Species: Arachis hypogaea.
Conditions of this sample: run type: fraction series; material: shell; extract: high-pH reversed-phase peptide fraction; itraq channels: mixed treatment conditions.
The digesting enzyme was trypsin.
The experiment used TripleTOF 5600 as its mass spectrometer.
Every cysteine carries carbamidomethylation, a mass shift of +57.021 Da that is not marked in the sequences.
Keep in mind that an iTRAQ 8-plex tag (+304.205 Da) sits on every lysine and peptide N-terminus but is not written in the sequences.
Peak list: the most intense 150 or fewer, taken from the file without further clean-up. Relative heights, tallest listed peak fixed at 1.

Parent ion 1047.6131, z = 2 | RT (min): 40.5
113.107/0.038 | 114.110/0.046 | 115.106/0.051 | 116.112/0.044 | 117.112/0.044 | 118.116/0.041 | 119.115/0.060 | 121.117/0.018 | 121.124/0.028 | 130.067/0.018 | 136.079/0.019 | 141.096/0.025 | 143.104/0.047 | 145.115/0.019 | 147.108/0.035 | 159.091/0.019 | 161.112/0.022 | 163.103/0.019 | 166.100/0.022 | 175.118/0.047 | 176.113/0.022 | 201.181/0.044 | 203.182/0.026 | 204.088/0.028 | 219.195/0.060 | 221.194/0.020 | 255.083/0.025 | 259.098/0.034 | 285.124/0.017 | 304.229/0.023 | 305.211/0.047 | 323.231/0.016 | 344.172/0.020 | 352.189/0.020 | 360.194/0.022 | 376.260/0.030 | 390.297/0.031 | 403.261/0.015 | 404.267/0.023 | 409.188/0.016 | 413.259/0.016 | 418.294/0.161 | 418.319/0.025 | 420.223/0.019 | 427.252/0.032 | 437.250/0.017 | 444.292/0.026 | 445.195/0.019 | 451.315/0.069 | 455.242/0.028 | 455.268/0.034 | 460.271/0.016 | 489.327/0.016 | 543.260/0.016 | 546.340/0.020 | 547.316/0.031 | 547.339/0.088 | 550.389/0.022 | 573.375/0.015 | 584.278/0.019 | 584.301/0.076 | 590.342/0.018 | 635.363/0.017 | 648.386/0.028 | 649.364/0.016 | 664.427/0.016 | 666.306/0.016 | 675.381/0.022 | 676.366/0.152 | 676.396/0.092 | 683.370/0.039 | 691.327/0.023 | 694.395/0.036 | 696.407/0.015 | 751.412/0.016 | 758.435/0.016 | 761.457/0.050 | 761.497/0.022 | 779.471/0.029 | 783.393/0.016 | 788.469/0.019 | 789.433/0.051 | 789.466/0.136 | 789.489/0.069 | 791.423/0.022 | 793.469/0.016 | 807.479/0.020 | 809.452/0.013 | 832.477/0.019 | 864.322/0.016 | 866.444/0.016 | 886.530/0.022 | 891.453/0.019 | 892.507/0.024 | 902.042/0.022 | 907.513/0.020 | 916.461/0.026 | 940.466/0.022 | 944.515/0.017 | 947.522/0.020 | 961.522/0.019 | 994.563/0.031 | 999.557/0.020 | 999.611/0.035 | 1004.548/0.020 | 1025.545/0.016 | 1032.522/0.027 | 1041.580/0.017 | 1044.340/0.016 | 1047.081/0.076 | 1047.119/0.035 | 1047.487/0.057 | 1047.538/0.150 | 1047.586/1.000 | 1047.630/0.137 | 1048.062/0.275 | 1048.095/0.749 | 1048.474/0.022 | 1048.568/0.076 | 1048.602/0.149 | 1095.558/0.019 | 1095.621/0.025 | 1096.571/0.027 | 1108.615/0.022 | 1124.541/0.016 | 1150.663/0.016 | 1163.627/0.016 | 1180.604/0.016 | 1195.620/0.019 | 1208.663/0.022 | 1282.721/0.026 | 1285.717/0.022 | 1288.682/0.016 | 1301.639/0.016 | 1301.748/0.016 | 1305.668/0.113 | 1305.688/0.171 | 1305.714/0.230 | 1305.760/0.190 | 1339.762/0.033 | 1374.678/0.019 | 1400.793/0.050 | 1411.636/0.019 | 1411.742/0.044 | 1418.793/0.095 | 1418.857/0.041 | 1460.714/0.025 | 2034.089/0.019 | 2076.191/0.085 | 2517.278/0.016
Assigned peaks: precursor(2+) 1047.59 | precursor(2+) isotope 1048.10 | y12 1305.71 | b1 418.29 | y6-H2O 676.37 | precursor(2+) 2nd isotope 1048.60 | b4 789.47 | y13 1418.79 | b2 547.34 | reporter 119.12 | reporter 115.11 | b10 1400.79 | y1 175.12 | cleaved tag 305.21 | reporter 114.11 | reporter 116.11 | reporter 117.11 | reporter 118.12 | reporter 113.11 | y6 694.40 | b6 999.61 | a1 390.30 | a3 648.39 | y4 444.29 | y11 1208.66 | b5 886.53 | y8 907.51 | y10 1095.56 | reporter 121.12 | y7 793.47 | y12-NH3 1288.68 | b9 1301.75
Shortlist:
- IEELPLTSNVSYGIVR (firm)
PTMs: only the fixed ones
Monoisotopic mass: 2093.1675 Da
From protein: B30.2/SPRY domain-containing protein (Ahy_A03g015836, A0A445E1L0)
Residues: 257-272
Taxon: Arachis hypogaea